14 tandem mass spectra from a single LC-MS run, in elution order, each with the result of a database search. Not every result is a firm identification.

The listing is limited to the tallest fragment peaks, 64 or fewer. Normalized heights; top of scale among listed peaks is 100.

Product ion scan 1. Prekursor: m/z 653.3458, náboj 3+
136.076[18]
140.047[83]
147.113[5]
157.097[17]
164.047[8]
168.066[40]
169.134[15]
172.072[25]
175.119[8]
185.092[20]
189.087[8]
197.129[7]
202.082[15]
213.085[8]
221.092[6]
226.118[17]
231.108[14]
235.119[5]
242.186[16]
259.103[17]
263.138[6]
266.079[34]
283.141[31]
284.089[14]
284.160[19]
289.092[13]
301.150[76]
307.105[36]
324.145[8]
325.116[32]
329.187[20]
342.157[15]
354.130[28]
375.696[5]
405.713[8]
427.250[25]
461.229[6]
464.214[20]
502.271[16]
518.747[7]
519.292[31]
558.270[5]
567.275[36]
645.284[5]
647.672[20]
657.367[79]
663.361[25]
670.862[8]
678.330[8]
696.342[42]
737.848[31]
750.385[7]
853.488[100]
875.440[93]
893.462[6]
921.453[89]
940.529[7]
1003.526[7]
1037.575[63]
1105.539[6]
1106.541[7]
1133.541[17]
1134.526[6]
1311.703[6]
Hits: {"(+43.01)-GASPRPSPQPSPVPQRKE": 0.40, "something else": 0.60}
Fragment assignments: 172.072 -> b2, 231.108 -> a3, 259.103 -> b3, 284.160 -> int(SPV), 329.187 -> y5^2, 427.250 -> y7^2, 461.229 -> b9^2, 519.292 -> y9^2, 647.672 -> precursor-NH3^3, 657.367 -> y5, 663.361 -> int(PRPSPQ), 678.330 -> b7-H2O, 696.342 -> b7, 853.488 -> y7, 893.462 -> a9, 921.453 -> b9, 940.529 -> y8, 1037.575 -> y9, 1105.539 -> b11, 1106.541 -> b11 M+1

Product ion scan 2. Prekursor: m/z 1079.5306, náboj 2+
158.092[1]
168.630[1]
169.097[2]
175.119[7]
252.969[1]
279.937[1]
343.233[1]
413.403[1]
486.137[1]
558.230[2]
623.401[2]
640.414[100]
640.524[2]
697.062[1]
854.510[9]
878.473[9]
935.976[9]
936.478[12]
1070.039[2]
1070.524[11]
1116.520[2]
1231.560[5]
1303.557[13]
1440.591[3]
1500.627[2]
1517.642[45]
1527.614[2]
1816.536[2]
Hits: {"GNDDRSTVQTNDVDPAIIAR at M+1": 0.90}
PTMs: none
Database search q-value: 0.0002
Residues the ladder does not order: G1-D3, S6-D12, V13-D14, P15-A19
Fragment assignments: 158.092 -> y1-NH3, 169.097 -> int(PA), 175.119 -> y1, 558.230 -> b5, 640.414 -> y6, 854.510 -> y8, 878.473 -> y16^2, 935.976 -> y17^2, 936.478 -> y17^2 M+1, 1070.039 -> precursor-H2O^2, 1070.524 -> precursor-NH3^2, 1303.557 -> b12, 1500.627 -> b14-NH3, 1517.642 -> b14

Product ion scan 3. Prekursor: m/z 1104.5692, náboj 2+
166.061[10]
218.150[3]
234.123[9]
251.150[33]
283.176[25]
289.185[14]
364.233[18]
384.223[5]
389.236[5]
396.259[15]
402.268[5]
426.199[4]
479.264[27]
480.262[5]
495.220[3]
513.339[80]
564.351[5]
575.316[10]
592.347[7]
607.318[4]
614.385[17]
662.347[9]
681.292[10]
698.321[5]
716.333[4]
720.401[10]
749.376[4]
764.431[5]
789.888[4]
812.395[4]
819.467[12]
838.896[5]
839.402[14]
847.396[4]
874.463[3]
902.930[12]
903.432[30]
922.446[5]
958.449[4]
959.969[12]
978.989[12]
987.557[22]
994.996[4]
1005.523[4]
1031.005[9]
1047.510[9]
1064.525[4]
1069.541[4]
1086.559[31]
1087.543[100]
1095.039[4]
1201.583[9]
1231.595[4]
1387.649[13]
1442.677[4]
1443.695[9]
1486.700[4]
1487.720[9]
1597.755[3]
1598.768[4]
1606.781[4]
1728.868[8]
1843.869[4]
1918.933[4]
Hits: {"IHLDIQVGEHANDYAQIAAK at M+2": 0.98}
PTMs: none
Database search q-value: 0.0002
Residues the ladder does not order: I1-H2, G8-E9, N12-D13, Y14-A15, A19-K20
Fragment assignments: 218.150 -> y2, 251.150 -> b2, 289.185 -> y3, 364.233 -> b3, 384.223 -> int(AQIA), 402.268 -> y4, 479.264 -> b4, 564.351 -> a5, 592.347 -> b5, 607.318 -> b11^2, 720.401 -> b6, 764.431 -> y7, 819.467 -> b7, 838.896 -> b15^2, 839.402 -> b15^2 M+1, 902.930 -> b16^2, 903.432 -> b16^2 M+1, 994.996 -> b18^2, 1005.523 -> b9, 1047.510 -> y10-NH3, 1064.525 -> y10, 1095.039 -> precursor-NH3^2, 1201.583 -> y11, 1387.649 -> y13, 1442.677 -> b13, 1486.700 -> y14, 1597.755 -> y15-NH3, 1598.768 -> y15-NH3 M+1

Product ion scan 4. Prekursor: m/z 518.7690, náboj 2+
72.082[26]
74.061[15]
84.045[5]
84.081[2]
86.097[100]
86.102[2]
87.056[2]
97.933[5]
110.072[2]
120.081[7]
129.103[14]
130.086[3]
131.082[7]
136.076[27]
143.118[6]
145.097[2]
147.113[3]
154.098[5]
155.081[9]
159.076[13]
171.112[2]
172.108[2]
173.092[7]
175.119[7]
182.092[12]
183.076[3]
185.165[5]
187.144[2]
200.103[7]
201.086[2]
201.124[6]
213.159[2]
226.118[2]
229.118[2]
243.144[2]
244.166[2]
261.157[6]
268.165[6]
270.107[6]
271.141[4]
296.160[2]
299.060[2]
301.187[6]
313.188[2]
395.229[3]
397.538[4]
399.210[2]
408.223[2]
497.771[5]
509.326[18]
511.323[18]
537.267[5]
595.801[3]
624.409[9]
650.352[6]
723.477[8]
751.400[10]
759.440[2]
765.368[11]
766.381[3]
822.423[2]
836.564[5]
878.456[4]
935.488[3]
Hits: {"TGLDLEFNK": 0.99}
PTMs: none
Precursor mass error: -0.2 ppm
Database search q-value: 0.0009
Residues the ladder does not order: none
Fragment assignments: 74.061 -> a1, 84.045 -> immonium E-H2O, 84.081 -> immonium K-NH3, 86.097 -> immonium L/I, 87.056 -> immonium N, 120.081 -> immonium F, 129.103 -> y1-H2O, 130.086 -> y1-NH3, 131.082 -> a2, 147.113 -> y1, 159.076 -> b2, 243.144 -> y2-H2O, 244.166 -> a3, 261.157 -> y2, 408.223 -> y3, 537.267 -> y4, 650.352 -> y5, 765.368 -> y6, 878.456 -> y7, 935.488 -> y8

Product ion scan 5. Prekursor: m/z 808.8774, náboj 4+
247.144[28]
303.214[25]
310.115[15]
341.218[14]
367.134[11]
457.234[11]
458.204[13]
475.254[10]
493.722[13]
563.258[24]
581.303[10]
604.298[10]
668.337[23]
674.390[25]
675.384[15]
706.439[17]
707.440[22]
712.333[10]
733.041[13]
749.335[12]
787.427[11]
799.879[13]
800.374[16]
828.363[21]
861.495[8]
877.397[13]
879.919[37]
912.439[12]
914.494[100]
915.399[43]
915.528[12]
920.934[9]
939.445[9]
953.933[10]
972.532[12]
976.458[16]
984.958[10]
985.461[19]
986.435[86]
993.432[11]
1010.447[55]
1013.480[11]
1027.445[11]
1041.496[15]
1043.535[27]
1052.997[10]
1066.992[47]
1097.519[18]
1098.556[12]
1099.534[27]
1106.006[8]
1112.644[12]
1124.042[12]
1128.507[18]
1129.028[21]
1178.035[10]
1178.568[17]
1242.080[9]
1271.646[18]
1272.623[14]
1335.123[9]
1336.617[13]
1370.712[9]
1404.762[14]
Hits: {"GHDGPVWQVSWSHPMFGNLLASC(+57.02)SYDRK at M+1": 0.99}
PTMs: carbamidomethylation on C23
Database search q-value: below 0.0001
Residues the ladder does not order: G1-D3, P5-V6, S10-S12, P14-N18, Y25-D26, R27-K28
Fragment assignments: 303.214 -> y2, 310.115 -> b3, 341.218 -> int(NLL), 367.134 -> b4, 458.204 -> y7^2, 493.722 -> y8^2, 563.258 -> b6, 581.303 -> y4, 668.337 -> y5, 749.335 -> b7, 828.363 -> y6, 877.397 -> b8, 879.919 -> y15^2, 915.399 -> y7, 939.445 -> y16-H2O^2, 976.458 -> b9, 986.435 -> y8, 1010.447 -> b18^2, 1066.992 -> b19^2, 1128.507 -> y19^2, 1242.080 -> y21^2, 1335.123 -> y22^2, 1336.617 -> b12

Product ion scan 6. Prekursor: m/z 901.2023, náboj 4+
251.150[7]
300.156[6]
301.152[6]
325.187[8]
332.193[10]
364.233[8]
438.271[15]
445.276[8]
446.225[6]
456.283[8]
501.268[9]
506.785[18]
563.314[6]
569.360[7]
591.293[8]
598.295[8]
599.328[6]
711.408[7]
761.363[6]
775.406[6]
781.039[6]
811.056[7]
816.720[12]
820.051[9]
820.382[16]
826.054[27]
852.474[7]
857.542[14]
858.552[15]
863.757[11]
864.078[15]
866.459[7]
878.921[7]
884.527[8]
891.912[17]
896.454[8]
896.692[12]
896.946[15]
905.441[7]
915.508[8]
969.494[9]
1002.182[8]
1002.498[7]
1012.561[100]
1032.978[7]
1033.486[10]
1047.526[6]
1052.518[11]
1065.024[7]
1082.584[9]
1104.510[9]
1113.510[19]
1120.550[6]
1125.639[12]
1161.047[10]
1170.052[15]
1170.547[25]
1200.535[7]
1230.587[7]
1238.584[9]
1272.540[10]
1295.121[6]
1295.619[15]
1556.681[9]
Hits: {"ELFAHYTYLSMAAHFGRDDIHLPGFAAFFKK at M+1": 0.90}
PTMs: none
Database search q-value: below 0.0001
Residues the ladder does not order: E1-A4, T7-F15, G16-D19, G24-F25, A26-K31
Fragment assignments: 251.150 -> int(IH), 364.233 -> int(IHL), 506.785 -> y9^2, 591.293 -> int(PGFAAF), 598.295 -> b5, 711.408 -> y6, 761.363 -> b6, 826.054 -> b21^3, 863.757 -> b22^3, 891.912 -> b15^2, 896.454 -> precursor-H2O^4, 896.692 -> precursor-NH3^4, 896.946 -> precursor-NH3^4 M+1, 915.508 -> y8, 1012.561 -> y9, 1047.526 -> y27^3, 1104.510 -> b19-H2O^2, 1113.510 -> b19^2, 1120.550 -> b9-H2O, 1125.639 -> y10, 1161.047 -> b20-H2O^2, 1170.052 -> b20^2, 1170.547 -> b20^2 M+1, 1238.584 -> b21^2, 1295.121 -> b22^2, 1295.619 -> b22^2 M+1

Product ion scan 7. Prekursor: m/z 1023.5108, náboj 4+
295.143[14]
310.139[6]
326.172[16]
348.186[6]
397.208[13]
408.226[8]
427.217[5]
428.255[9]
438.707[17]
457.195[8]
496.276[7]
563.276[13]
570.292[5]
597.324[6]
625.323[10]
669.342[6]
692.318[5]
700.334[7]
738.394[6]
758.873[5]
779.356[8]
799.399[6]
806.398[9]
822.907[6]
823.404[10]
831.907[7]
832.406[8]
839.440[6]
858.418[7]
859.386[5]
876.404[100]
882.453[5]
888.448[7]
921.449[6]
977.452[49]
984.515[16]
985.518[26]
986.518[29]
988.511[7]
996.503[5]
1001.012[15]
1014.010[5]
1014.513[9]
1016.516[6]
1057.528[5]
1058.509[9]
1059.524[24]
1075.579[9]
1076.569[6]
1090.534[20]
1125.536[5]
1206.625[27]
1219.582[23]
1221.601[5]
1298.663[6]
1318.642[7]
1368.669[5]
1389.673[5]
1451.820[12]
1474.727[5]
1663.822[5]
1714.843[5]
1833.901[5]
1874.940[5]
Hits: {"FFIVDKPVEMPETELVNEGVTPVEAVEITPSESQNSK at M+2": 0.95}
PTMs: none
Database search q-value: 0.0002
Residues the ladder does not order: V4-E9, P11-E14, N17-E18, G19-T21, P22-E24, S33-Q34, N35-K37
Fragment assignments: 295.143 -> b2, 326.172 -> int(PVE), 348.186 -> y3, 397.208 -> int(PVEA), 408.226 -> b3, 427.217 -> int(TPVE), 438.707 -> y8^2, 457.195 -> int(PETE), 496.276 -> int(PVEAV), 563.276 -> y5, 669.342 -> int(PETELV), 692.318 -> y6, 758.873 -> b13-NH3^2, 779.356 -> y7, 822.907 -> b14-H2O^2, 823.404 -> b14-H2O^2 M+1, 831.907 -> b14^2, 832.406 -> b14^2 M+1, 859.386 -> y8-NH3, 876.404 -> y8, 888.448 -> b15^2, 977.452 -> y9, 1059.524 -> b18^2, 1075.579 -> b9, 1090.534 -> y10, 1206.625 -> b10, 1219.582 -> y11, 1318.642 -> y12, 1389.673 -> y13, 1714.843 -> y16, 1874.940 -> b16

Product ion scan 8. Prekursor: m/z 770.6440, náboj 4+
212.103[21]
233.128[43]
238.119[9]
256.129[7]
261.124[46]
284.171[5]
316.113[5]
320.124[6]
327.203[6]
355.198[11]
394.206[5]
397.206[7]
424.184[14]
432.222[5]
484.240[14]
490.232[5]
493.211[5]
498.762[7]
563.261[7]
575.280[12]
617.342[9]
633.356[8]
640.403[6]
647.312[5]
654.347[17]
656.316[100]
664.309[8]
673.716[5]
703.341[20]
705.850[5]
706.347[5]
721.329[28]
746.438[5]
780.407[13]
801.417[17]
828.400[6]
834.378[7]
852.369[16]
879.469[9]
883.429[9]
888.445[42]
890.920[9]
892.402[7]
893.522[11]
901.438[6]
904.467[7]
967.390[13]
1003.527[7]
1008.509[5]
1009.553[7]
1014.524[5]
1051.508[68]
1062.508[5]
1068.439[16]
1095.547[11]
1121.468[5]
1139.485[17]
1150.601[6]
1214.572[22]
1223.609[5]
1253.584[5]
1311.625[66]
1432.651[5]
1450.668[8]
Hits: {"LKGIDILGC(+57.02)TNLIEDAEQSEVYGYLHK at M+1": 0.85, "something else": 0.15}
PTMs: carbamidomethylation on C9
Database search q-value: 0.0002
Residues the ladder does not order: L1-I6, L7-L12, E14-E17, G23-L25, H26-K27
Fragment assignments: 284.171 -> y2, 617.342 -> y5, 640.403 -> b6, 703.341 -> y12-H2O^2, 780.407 -> y6, 834.378 -> y14^2, 879.469 -> y7, 890.920 -> y15^2, 1008.509 -> y8, 1095.547 -> y9, 1223.609 -> y10

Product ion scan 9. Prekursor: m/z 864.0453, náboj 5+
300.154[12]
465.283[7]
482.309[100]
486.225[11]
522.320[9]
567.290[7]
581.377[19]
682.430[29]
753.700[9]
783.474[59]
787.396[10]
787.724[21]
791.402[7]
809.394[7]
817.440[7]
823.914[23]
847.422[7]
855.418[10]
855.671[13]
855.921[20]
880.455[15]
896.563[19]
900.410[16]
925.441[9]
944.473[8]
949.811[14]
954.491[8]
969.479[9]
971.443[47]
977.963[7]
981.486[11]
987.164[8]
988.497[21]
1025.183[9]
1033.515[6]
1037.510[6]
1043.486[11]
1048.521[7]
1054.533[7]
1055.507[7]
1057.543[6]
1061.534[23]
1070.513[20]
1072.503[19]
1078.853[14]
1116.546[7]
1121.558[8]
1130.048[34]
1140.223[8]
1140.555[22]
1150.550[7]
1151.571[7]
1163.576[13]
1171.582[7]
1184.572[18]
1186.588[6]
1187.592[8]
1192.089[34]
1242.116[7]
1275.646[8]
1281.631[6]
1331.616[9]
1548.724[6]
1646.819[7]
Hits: {"AIDFSGNSLEKLPAEIGHMEHLQTLNLNC(+57.02)NALTTVPPLR at M+2": 0.40, "AIDFSGNSLEKLPAEIGHMEHLQTLN(+0.98)LNC(+57.02)NALTTVPPLR at M+1": 0.15, "AIDFSGN(+0.98)SLEKLPAEIGHMEHLQTLNLNC(+57.02)NALTTVPPLR at M+1": 0.15, "AIDFSGNSLEKLPAEIGHMEHLQTLNLN(+0.98)C(+57.02)NALTTVPPLR at M+1": 0.10, "something else": 0.20}
Fragment assignments (best match): 300.154 -> b3, 465.283 -> y4-NH3, 482.309 -> y4, 581.377 -> y5, 682.430 -> y6, 783.474 -> y7, 896.563 -> y8, 954.491 -> y17-NH3^2, 981.486 -> y26^3, 987.164 -> b27^3, 1025.183 -> b28^3, 1061.534 -> b20-H2O^2, 1070.513 -> b20^2, 1116.546 -> b30^3, 1130.048 -> b21-H2O^2, 1140.223 -> b31^3, 1140.555 -> b31^3 M+1, 1186.588 -> b22-H2O^2, 1275.646 -> b12

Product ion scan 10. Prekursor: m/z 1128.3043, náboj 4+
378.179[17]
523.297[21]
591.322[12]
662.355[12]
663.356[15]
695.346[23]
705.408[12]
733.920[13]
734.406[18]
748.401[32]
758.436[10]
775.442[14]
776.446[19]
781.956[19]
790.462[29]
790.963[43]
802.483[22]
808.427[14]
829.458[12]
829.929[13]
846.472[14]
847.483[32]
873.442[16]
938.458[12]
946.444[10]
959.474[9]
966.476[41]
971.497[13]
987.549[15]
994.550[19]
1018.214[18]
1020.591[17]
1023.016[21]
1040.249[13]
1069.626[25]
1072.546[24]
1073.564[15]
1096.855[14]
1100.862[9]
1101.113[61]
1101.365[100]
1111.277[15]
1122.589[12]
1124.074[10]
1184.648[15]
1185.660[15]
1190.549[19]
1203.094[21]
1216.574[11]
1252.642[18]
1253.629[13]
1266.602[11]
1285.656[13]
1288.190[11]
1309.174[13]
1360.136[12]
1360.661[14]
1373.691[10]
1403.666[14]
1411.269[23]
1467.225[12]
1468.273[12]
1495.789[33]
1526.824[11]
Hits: {"NQSTSVDKVTAEQTSWELVC(+57.02)SLLGESYPINVTYIGDGKYR at M+2": 0.90}
PTMs: carbamidomethylation on C20
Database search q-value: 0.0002
Residues the ladder does not order: N1-V9, T10-W16, C20-L22, G24-E25, P28-I29, N30-V31, G35-D36, G37-R40
Fragment assignments: 523.297 -> y4, 695.346 -> y6, 748.401 -> y13^2, 808.427 -> y7, 829.929 -> y14^2, 873.442 -> y15^2, 946.444 -> b17^2, 959.474 -> b9, 966.476 -> y17^2, 971.497 -> y8, 1023.016 -> y18^2, 1072.546 -> y9, 1203.094 -> y21^2, 1252.642 -> y22^2, 1285.656 -> y11, 1309.174 -> y23^2, 1373.691 -> y24^2, 1495.789 -> y13

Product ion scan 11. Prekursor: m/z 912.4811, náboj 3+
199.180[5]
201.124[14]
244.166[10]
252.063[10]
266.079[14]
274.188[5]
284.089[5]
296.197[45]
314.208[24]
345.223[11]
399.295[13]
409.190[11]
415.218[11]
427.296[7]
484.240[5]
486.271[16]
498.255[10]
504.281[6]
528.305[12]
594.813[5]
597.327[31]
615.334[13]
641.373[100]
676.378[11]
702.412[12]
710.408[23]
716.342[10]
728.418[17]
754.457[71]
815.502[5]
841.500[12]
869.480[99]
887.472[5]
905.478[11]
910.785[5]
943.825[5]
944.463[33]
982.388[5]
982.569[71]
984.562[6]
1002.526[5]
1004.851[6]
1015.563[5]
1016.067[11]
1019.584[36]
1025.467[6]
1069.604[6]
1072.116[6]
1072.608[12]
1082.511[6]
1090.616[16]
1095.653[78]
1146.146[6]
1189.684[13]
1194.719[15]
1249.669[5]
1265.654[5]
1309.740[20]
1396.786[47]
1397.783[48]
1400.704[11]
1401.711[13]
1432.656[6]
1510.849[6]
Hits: {"REGVC(+57.02)AASLPTTMGIVAGFLVQNTLK at M+2": 0.80, "something else": 0.20}
Fragment assignments: 702.412 -> y6, 716.342 -> b14^2, 815.502 -> y7, 944.463 -> b9, 1019.584 -> y9, 1072.608 -> y10-H2O, 1090.616 -> y10, 1189.684 -> y11

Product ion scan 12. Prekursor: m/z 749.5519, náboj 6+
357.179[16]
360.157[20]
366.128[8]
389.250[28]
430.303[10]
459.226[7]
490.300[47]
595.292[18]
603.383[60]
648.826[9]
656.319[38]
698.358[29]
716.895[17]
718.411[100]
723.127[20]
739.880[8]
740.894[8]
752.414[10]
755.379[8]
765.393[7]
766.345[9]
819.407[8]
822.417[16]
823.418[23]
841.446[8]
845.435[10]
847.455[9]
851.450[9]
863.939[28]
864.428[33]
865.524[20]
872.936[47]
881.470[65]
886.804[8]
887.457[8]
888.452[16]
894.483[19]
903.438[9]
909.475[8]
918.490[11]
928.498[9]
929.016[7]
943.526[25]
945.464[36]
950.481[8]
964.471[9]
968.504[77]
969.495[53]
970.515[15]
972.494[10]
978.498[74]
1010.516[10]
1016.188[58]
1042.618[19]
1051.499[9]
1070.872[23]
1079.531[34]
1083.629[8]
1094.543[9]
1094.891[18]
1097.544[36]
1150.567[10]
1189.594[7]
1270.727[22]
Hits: {"KVAAHIGSEHHEVTFTPEEGIQALHDVIYALESYDITTIR at M+2": 0.90}
PTMs: none
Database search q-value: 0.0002
Residues the ladder does not order: K1-E12, T14-F15, P17-D26, Y29-L31, T38-R40
Fragment assignments: 366.128 -> int(SYD), 389.250 -> y3, 490.300 -> y4, 603.383 -> y5, 648.826 -> b12^2, 698.358 -> b13^2, 718.411 -> y6, 739.880 -> b14-H2O^2, 822.417 -> b15^2, 863.939 -> b16-H2O^2, 864.428 -> b16-NH3^2, 872.936 -> b16^2, 881.470 -> y7, 945.464 -> b26^3, 950.481 -> y8-H2O, 968.504 -> y8, 978.498 -> b27^3, 1016.188 -> b28^3, 1079.531 -> y9-H2O, 1097.544 -> y9, 1150.567 -> b11-NH3

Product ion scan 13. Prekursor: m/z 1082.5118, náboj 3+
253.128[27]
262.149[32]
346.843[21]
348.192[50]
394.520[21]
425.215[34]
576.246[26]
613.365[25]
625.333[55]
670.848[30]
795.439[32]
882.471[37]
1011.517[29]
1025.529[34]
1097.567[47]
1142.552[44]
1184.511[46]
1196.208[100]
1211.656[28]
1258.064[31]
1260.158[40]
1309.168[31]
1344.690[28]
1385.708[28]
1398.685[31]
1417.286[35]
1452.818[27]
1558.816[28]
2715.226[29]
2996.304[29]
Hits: {"SIFYFPETLPQMFNMQQMESGISLYSR at M+1": 0.85, "something else": 0.15}
PTMs: none
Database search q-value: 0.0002
Residues the ladder does not order: S1-F3, Y4-M15, G21-I22, S23-L24, S26-R27
Fragment assignments: 262.149 -> y2, 348.192 -> b3, 425.215 -> y3, 625.333 -> y5, 795.439 -> y7, 882.471 -> y8, 1011.517 -> y9, 1142.552 -> y10, 1398.685 -> y12

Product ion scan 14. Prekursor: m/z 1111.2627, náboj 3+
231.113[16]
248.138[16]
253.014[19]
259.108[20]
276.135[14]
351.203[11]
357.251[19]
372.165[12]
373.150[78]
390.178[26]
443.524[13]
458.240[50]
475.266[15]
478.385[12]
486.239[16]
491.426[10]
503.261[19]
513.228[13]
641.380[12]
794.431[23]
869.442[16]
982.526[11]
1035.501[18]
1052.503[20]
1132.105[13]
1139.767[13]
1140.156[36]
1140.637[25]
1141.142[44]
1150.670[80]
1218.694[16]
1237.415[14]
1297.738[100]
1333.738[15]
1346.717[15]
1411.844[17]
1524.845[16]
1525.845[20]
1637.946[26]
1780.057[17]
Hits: {"QFNIYSAEVPVATC(+57.02)ILNIFPWLIHFPLK at M+1": 0.70, "QFNIYSAEVPVATC(+57.02)ILN(+0.98)IFPWLIHFPLK": 0.15}
Fragment assignments (best match): 248.138 -> a2, 259.108 -> b2-NH3, 276.135 -> b2, 357.251 -> y3, 372.165 -> b3-H2O, 373.150 -> b3-NH3, 390.178 -> b3, 475.266 -> a4, 486.239 -> b4-NH3, 503.261 -> b4, 641.380 -> y5, 794.431 -> int(PWLIHF), 1052.503 -> b9, 1140.156 -> y19^2, 1150.670 -> y9, 1297.738 -> y10, 1524.845 -> y12, 1525.845 -> y12 M+1, 1637.946 -> y13

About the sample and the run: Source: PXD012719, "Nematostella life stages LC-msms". Organism(s): Nematostella vectensis. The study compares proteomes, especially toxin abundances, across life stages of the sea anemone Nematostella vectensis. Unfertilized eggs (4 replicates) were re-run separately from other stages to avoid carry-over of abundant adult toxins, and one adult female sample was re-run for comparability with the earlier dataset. The digest was prepared with trypsin. Acquired on Q Exactive with HCD.